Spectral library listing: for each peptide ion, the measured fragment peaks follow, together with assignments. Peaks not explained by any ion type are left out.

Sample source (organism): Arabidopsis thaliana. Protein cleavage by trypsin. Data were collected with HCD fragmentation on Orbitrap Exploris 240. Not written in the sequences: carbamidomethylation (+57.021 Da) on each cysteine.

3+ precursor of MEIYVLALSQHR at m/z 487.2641
[
110.071  147 <immonium H>
136.076  1000 <immonium Y>
175.119  572 <y1>
233.097  564 <a2>
261.091  624 <b2>
284.199  190 <internal-VLA>
312.179  132 <y2>
320.682  95 <y5²⁺>
374.176  111 <b3>
376.226  122 <internal-IYV>
412.744  158 <y7²⁺>
440.236  123 <y3>
527.267  606 <y4>
640.356  429 <y5>
711.394  829 <y6>
824.477  613 <y7>
923.553  255 <y8>
]
Confidence: 99%

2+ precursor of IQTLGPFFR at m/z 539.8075
[
120.081  1000 <immonium F>
158.092  140 <y1-NH3>
175.119  219 <y1>
225.124  85 <b2-NH3>
242.151  244 <b2>
566.308  97 <y4>
623.333  274 <y5>
736.422  155 <y6>
837.466  513 <y7>
948.490  88 <y8-NH3>
]
Confidence: 99%

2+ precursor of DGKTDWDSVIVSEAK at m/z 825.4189
[
129.103  1000 <y1-H2O>
130.087  106 <y1-NH3>
147.113  238 <y1>
186.124  124 <internal-GK>
218.151  234 <y2>
283.141  190 <b3-H2O>
301.152  107 <b3>
329.183  40 <y3-H2O>
347.193  41 <y3>
384.189  47 <b4-H2O>
402.199  152 <b4>
434.226  257 <y4>
517.223  137 <b5>
533.293  172 <y5>
646.380  127 <y6>
675.307  36 <a6>
703.308  64 <b6>
739.382  90 <y13²⁺>
745.452  38 <y7>
767.895  90 <y14²⁺>
816.404  94 <precursor-H2O²⁺>
818.336  65 <b7>
832.486  150 <y8>
947.506  195 <y9>
986.418  38 <b9-H2O>
1004.431  85 <b9>
1117.521  80 <b10>
1133.588  192 <y10>
1216.589  38 <b11>
1248.615  203 <y11>
1331.649  46 <y12-H2O>
1349.662  287 <y12>
]
Confidence: 90%

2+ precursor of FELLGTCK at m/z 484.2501
[
120.081  1000 <immonium F>
129.103  201 <y1-H2O>
130.086  58 <y1-NH3>
147.114  103 <y1>
249.124  285 <a2>
277.119  237 <b2>
307.145  59 <y2>
447.202  37 <y4-H2O>
465.211  116 <y4>
578.296  118 <y5>
691.380  139 <y6>
820.427  40 <y7>
]
Confidence: 99%